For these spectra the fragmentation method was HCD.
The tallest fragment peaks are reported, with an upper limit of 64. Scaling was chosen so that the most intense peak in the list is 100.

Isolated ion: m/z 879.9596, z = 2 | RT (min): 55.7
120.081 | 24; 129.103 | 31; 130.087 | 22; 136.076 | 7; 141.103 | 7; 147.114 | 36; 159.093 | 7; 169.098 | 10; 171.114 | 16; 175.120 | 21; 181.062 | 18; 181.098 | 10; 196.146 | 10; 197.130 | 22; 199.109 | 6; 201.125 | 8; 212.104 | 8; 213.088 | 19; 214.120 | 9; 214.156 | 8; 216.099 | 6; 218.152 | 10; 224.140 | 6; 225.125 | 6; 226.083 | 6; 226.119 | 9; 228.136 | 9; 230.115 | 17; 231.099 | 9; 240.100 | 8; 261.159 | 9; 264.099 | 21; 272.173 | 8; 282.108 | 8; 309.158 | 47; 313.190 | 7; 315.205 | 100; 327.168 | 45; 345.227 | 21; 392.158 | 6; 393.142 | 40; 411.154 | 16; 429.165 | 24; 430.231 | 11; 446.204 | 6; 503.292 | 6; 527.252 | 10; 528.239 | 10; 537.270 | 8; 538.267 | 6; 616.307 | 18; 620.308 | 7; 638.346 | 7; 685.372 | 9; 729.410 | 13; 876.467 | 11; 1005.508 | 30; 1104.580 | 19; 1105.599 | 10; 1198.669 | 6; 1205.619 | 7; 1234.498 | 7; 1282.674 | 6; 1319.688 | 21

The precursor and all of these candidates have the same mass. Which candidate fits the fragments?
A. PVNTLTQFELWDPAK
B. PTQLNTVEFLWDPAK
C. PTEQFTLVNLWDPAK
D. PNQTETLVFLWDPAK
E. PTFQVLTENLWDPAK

Best fit: B

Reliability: 0.99
Fragment ions: y3 315.205, b3-18 309.158, b3 327.168, y1 147.114, y1-18 129.103, y8 1005.508, F immonium 120.081, y1-17 130.087, internal DP 213.088, y9 1104.580, y5 616.307, internal TQ 230.115, a2 171.114, y4 430.231, y7 876.467, y2 218.152, internal PA 169.098, b2-18 181.098, internal LN 228.136, internal FL 261.159, b5-17 537.270, internal TQ-18 212.104, y2-17 201.125, W immonium 159.093, internal PA-28 141.103, y10 1205.619, b2 199.109, internal NT 216.099